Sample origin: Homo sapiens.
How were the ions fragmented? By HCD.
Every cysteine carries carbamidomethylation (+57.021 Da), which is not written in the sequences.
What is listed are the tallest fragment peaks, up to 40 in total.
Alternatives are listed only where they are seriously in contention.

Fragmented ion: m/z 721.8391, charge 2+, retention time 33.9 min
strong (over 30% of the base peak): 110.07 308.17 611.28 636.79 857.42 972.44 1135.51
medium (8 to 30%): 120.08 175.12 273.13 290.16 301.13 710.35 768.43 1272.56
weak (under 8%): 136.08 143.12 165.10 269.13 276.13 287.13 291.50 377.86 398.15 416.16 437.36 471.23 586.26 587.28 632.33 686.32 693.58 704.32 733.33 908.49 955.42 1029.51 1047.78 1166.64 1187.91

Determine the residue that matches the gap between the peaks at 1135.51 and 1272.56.
A residue mass of 137.06, that of histidine (H), matches the observed gap of 137.05.

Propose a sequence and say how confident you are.
AVHYDFVGSYER
Probability correct: 0.99
Competing matches: n/a

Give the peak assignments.
110.07 imm. H
120.08 imm. F
136.08 imm. Y
143.12 a2+
175.12 y1+
273.13 int(HY-CO)
287.13 y2-NH3+
290.16 b3-H2O+
301.13 int(HY)
308.17 b3+
416.16 int(HYD)
471.23 b4+
586.26 b5+
611.28 y5+
636.79 y10++
686.32 y11++
710.35 y6+
733.33 b6+
857.42 y7+
955.42 y8-NH3+
972.44 y8+
1135.51 y9+
1272.56 y10+